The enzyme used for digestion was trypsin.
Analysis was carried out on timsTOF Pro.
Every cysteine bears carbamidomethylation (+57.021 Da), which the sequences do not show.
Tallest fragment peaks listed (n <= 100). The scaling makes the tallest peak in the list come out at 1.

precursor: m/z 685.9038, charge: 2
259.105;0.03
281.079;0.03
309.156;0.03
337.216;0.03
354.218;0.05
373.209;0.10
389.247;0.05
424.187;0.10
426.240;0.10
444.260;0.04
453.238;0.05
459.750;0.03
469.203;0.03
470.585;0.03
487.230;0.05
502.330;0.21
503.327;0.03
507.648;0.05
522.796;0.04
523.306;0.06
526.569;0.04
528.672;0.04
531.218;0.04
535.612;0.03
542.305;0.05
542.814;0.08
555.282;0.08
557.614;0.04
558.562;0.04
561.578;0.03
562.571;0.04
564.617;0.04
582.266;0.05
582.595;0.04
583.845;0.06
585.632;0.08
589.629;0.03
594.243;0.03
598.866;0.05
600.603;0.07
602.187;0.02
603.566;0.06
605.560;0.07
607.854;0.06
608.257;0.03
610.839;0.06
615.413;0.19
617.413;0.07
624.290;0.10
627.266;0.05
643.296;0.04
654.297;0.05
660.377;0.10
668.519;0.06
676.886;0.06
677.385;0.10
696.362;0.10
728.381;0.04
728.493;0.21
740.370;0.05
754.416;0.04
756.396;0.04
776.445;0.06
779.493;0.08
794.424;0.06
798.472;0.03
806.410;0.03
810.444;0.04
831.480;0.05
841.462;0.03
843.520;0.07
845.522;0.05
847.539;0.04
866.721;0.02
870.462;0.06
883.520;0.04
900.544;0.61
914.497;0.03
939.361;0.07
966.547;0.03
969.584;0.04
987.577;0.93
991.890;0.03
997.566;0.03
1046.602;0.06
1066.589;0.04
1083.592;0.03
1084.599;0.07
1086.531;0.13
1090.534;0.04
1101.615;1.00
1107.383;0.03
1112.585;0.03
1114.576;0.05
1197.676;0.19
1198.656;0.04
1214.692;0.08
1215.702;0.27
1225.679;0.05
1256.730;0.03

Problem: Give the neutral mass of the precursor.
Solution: 1369.793 Da, obtained as 2 × (m/z − 1.00728).

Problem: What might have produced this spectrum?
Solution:
1. GVLNSGDLIILTR (99%)

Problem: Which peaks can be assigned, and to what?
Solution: 389.247 is y3; 502.330 is y4; 615.413 is y5; 728.493 is y6; 843.520 is y7; 900.544 is y8; 987.577 is y9; 1101.615 is y10; 1214.692 is y11; 607.854 is y11++; 643.296 is b7; 883.520 is y8-NH3; 1083.592 is y10-H2O; 1084.599 is y10-NH3; 542.305 is y10-H2O++; 1197.676 is y11-NH3; 453.238 is b5-H2O; 676.886 is precursor-H2O++; 677.385 is precursor-NH3++

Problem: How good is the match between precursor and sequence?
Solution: Theoretical m/z = 685.9037, thus error = +0.1 ppm.

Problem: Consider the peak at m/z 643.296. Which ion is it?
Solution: m/z 643.296 = b7; the first 7 residues (GVLNSGD), charge 1+.

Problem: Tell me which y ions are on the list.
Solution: y3, y4, y5, y6, y7, y8, y9, y10 and y11.

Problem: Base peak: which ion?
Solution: m/z 1101.615 represents y10, namely the last 10 residues (NSGDLIILTR), charge 1+.